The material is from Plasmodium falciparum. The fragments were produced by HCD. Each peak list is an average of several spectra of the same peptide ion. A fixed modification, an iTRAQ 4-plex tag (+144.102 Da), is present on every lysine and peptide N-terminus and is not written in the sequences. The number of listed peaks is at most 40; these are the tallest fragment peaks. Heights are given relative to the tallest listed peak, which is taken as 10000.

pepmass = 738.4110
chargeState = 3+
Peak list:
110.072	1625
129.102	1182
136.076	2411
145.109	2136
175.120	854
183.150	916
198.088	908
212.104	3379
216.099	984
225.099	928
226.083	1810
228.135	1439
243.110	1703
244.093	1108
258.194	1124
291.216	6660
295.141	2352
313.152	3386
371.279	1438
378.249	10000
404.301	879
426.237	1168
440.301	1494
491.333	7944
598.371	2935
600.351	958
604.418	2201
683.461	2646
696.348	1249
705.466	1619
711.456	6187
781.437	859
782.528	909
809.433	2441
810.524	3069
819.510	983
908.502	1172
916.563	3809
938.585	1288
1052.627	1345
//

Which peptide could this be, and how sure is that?
LLS[+79.9663]TGLVQNFPNTIISK (0.90); else LLST[+79.9663]GLVQNFPNTIISK (0.05)

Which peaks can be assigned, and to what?
145.109 -> cleaved tag, 198.088 -> NT-H2O internal, 212.104 -> PN internal, 216.099 -> NT internal, 228.135 -> VQ internal, 243.110 -> QN internal, 258.194 -> b1, 291.216 -> y1, 295.141 -> PNT-H2O internal, 313.152 -> PNT internal, 371.279 -> b2, 378.249 -> y2, 426.237 -> PNTI internal, 440.301 -> b3-H3PO4, 491.333 -> y3, 598.371 -> b5-H3PO4, 604.418 -> y4, 696.348 -> b5, 705.466 -> y5, 711.456 -> b6-H3PO4, 781.437 -> a6, 809.433 -> b6, 810.524 -> b7-H3PO4, 819.510 -> y6, 908.502 -> b7, 916.563 -> y7, 938.585 -> b8-H3PO4, 1052.627 -> b9-H3PO4

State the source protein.
Merozoite surface protein 1 (MSP1, Q8I0U8), residues 1580 to 1596.

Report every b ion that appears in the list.
b1, b2, b5, b6 and b7.

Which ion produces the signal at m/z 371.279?
m/z 371.279 is b2: the first 2 residues (LL), charge 1+.

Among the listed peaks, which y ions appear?
y1, y2, y3, y4, y5, y6 and y7.